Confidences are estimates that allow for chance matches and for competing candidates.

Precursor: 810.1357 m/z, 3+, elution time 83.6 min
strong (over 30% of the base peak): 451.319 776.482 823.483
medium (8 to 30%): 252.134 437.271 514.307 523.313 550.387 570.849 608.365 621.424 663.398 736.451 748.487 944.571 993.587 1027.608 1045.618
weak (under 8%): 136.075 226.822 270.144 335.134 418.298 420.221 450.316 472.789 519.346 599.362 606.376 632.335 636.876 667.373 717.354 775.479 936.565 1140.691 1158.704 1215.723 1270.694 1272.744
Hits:
* (tmtpro)-ITSGLPATLGGYGISDAVK(tmtpro), near certain
Modifications: a TMTpro tag on the N-terminus and a TMTpro tag on K19
Monoisotopic mass: 2427.3870 Da
Error: -0.7 ppm
Matched intensity: 80%
Backbone bonds with an ion: 17 of 18
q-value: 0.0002
Protein: Cell wall surface anchor family protein (Bd3182, Q6MIH5)
Stretches of unproven order: P6-A7
Fragment matches: 451.32 y1, 550.39 y2, 621.42 y3, 736.45 y4, 823.48 y5, 936.57 y6, 993.59 y7, 1270.69 y10, 418.30 b1, 519.35 b2, 606.38 b3, 663.40 b4, 776.48 b5, 944.57 b7, 1045.62 b8, 1158.70 b9, 1215.72 b10, 1272.74 b11, 1027.61 b8-H2O, 1140.69 b9-H2O, 748.49 a5, 252.13 internal PAT-H2O, 270.14 internal PAT, 335.13 internal GGYG, 136.08 imm(Y)

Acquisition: The biological material was derived from Bdellovibrio bacteriovorus HD100. Recorded for this sample: strain: HD100 and K-12 MG1655; material: cell pellet; genotype: wild type; medium: Ca/HEPES buffer. Enzyme: trypsin. Spectrometer: Orbitrap Fusion Lumos.